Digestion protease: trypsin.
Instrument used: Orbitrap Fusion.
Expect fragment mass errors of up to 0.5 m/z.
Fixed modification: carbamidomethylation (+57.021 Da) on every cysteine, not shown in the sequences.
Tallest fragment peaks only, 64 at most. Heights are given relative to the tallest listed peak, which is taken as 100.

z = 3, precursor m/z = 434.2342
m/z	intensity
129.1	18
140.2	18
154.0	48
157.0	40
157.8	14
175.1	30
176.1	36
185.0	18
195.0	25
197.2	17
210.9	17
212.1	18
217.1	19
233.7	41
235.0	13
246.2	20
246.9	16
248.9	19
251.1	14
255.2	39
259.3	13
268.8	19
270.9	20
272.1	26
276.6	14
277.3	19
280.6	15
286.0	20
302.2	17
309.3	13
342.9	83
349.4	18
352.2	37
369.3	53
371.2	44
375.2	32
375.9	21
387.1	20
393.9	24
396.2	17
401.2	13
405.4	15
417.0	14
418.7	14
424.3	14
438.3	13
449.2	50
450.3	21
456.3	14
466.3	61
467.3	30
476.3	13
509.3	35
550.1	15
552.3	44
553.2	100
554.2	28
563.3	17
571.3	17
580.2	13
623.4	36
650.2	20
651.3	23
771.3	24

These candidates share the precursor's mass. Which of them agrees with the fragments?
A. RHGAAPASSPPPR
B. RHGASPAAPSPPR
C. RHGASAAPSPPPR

C, i.e. RHGASAAPSPPPR. The number of matched b and y ions is 14 for A, 14 for B and 18 for C.

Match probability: 99%
Fragment matches:
- 553.2: y5
- 466.3: y4
- 369.3: y3
- 233.7: y4++
- 157.0: y1-H2O
- 255.2: b5++ or y2-NH3
- 176.1: b3++
- 509.3: b5
- 375.2: b8++
- 175.1: y1
- 554.2: y5 isotope
- 272.1: y2
- 651.3: b7
- 418.7: b9++
- 580.2: b6